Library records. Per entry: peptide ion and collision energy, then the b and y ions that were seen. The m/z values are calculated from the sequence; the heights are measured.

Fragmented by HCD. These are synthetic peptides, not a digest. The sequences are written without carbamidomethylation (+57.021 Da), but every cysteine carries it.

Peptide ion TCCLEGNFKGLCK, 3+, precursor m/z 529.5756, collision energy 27
147.113 6 y1
262.086 24 b2
307.143 4 y2
376.710 2 y6^2
422.116 4 b3
433.731 1 y7^2
462.242 13 y8^2
477.249 9 y4
526.763 14 y9^2
535.200 2 b4
583.305 26 y10^2
605.344 4 y5
663.321 100 y11^2
743.336 17 y12^2
752.412 2 y6
923.477 7 y8
1052.519 8 y9
1165.603 1 y10

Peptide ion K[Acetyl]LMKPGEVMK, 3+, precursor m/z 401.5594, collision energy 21
147.113 21 y1
278.153 4 y2
284.197 32 b2
320.696 4 b5^2
330.673 43 y6^2
349.207 3 b6^2
377.222 8 y3
394.720 26 y7^2
413.728 8 b7^2
415.237 15 b3
460.241 87 y8^2
463.262 20 b8^2
506.264 4 y4
516.783 67 y9^2
528.783 4 b9^2
563.286 13 y5
660.339 100 y6
788.433 9 y7
826.449 11 b7
925.518 23 b8

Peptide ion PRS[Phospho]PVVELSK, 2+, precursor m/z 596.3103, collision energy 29
147.113 67 y1
234.145 100 y2
254.161 29 b2
347.229 47 y3
421.160 62 b3
423.199 37 b7^2
476.271 41 y4
479.742 15 b8^2
523.258 10 b9^2
575.340 10 y5
617.281 18 b5
716.349 45 b6
771.461 71 y7
845.392 84 b7
938.459 15 y8
958.476 69 b8
1045.508 16 b9

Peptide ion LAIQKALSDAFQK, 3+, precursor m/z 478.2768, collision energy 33
147.113 24 y1
185.128 89 b2
275.171 26 y2
298.213 4 b3
422.240 24 y3
426.271 4 b4
493.277 54 y4
504.280 42 y9^2
554.366 9 b5
568.309 20 y10^2
608.304 29 y5
624.851 30 y11^2
625.403 19 b6
660.370 60 y12^2
695.336 83 y6
738.487 2 b7
808.420 57 y7
879.457 100 y8
1007.552 69 y9
1135.611 7 y10